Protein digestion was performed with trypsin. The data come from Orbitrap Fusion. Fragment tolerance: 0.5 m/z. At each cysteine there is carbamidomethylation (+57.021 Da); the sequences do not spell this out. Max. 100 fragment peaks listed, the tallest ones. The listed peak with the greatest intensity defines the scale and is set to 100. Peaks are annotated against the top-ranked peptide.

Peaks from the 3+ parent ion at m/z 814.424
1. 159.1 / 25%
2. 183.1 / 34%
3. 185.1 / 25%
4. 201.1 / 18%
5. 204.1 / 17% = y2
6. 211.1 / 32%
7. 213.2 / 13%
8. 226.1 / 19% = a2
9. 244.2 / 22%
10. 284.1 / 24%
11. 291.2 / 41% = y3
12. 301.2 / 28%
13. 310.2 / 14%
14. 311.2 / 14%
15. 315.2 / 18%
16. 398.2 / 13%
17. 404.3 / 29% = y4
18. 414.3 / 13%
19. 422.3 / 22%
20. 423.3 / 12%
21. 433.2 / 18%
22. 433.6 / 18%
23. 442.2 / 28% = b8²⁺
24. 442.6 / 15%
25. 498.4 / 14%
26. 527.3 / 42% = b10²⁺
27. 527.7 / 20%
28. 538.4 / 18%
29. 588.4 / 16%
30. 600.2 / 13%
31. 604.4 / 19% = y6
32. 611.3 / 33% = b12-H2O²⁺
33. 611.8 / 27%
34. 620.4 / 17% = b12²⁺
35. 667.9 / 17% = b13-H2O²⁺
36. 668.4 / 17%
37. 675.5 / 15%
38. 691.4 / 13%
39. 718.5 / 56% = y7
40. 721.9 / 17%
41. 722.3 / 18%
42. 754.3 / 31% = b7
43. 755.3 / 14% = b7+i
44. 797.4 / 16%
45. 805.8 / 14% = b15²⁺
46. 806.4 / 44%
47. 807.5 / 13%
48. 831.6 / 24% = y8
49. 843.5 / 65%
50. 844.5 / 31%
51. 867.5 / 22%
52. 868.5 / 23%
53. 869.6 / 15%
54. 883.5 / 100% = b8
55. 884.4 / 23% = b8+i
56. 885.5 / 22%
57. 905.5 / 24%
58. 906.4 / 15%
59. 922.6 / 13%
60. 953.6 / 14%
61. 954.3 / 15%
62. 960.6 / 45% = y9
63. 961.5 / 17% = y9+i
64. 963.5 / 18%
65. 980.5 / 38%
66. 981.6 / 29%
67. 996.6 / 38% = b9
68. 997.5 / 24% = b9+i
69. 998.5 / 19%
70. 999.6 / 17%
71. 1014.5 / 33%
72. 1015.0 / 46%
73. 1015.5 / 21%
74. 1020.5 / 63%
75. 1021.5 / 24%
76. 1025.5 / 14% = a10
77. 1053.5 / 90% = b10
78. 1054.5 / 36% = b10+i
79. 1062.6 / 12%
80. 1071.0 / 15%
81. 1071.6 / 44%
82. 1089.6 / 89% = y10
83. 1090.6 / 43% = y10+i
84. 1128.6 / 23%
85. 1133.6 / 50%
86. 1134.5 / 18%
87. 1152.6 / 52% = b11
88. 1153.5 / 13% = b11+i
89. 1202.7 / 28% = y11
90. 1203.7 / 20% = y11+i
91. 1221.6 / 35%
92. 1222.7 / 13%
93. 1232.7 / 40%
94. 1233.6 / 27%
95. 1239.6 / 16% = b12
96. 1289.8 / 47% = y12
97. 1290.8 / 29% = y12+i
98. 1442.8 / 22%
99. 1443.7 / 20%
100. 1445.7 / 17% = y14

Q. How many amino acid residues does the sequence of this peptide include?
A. Its length is 23 residues.

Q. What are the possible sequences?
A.
  RPEDAANELGVSIEEINSIISGK, probability 0.99

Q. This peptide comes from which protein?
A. Methylphosphonate synthase (mpnS, A9A1T2), residues 30 to 52.

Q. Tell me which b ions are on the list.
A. b7, b8, b9, b10, b11, b12 and b15.

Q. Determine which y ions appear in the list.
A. y2, y3, y4, y6, y7, y8, y9, y10, y11, y12 and y14.